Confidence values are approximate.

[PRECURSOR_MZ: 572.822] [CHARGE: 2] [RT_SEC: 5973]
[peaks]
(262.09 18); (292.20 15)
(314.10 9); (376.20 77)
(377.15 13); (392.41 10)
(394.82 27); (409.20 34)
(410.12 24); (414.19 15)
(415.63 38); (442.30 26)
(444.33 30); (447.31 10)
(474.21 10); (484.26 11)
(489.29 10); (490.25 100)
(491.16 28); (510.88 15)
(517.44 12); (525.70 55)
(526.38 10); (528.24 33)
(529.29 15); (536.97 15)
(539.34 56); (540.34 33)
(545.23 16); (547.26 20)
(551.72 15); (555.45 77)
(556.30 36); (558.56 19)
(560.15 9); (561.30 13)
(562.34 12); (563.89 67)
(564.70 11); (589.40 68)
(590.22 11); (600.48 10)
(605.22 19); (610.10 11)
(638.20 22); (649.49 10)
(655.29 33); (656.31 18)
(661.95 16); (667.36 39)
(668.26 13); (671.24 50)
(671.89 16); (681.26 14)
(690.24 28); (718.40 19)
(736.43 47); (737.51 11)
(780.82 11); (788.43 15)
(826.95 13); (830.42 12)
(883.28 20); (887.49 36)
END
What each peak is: 376.20: y(1), 490.25: y(2), 589.40: y(3), 736.43: y(4), 442.30: y(5)(2+), 262.09: b(2), 409.20: b(3), 655.29: b(5), 563.89: precursor-H2O(2+), 377.15: y(1) iso1, 491.16: y(2) iso1, 590.22: y(3) iso1, 656.31: b(5) iso1, 737.51: y(4) iso1
Hits:
1) FNFFVNK[TMT6plex] 98%
Formula: C54[13C]4H82N11[15N]O12
Theoretical neutral mass: 1143.6280 Da
Intensity explained: 34%
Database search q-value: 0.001
From protein: U3 small nucleolar RNA-associated protein 25 homolog (UTP25, Q68CQ4)
Protein positions: 595-601
Precursor neutral mass: 1143.629 Da

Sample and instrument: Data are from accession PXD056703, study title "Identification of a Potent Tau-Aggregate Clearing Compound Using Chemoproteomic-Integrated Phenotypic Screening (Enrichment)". Species of origin: Homo sapiens. Chemoproteomic target identification for a tau-aggregate clearing compound: SH-SY5Y cells were treated with photoaffinity/alkyne probe compounds with or without excess competitor compound, and probe-labelled proteins were enriched and quantified by TMT multiplexing. The study aims to find the protein targets (e.g. ER thioredoxin-domain proteins) that mediate tau aggregate clearance. Experimental condition: strain: SH-SY5Y; material: cell lysate; extract: streptavidin enrichment of probe-labelled proteins. Proteolysis: trypsin. Spectra were recorded on Orbitrap Fusion Lumos using CID fragmentation. Expect fragment mass errors of up to 0.5 m/z.